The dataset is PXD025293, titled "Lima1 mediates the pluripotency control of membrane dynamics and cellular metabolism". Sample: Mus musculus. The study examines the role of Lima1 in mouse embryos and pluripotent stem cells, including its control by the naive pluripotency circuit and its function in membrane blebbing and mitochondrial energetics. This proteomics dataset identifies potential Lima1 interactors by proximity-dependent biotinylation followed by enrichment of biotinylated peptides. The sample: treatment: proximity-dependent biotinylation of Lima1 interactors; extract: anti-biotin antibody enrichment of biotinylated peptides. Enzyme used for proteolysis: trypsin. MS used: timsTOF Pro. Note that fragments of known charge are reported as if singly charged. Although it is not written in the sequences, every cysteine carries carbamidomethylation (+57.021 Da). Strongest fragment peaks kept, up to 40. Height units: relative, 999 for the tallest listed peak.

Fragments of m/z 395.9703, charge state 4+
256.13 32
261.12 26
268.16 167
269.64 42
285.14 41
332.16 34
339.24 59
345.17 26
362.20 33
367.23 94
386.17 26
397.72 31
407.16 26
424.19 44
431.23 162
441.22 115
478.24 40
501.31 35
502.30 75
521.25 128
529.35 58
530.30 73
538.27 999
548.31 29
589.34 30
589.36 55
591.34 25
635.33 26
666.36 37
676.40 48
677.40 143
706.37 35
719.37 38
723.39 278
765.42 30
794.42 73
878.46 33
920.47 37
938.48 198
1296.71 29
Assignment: PAVVYIGSAGKPHER
Confidence: 0.99
Alternative assignments: -
Theoretical neutral mass: 1579.8471 Da | Error: +3.2 ppm | Explained intensity: 72% | Bond coverage: 9 of 14 | Protein's organism: Mus musculus
Peak assignments:
y3 +HER 441.22
y4 +P 538.27
y4(2+) 269.64
y5 +K 666.36
y6 +G 723.39
y6(2+) 362.20
y7 +A 794.42
y7(2+) 397.72
y9 +GS 938.48
b3 +PAV 268.16
b4 +V 367.23
b5 +Y 530.30
y3-NH3 424.19
y4-NH3 521.25
y6-NH3 706.37
y9-H2O 920.47
a4 339.24
a5 502.30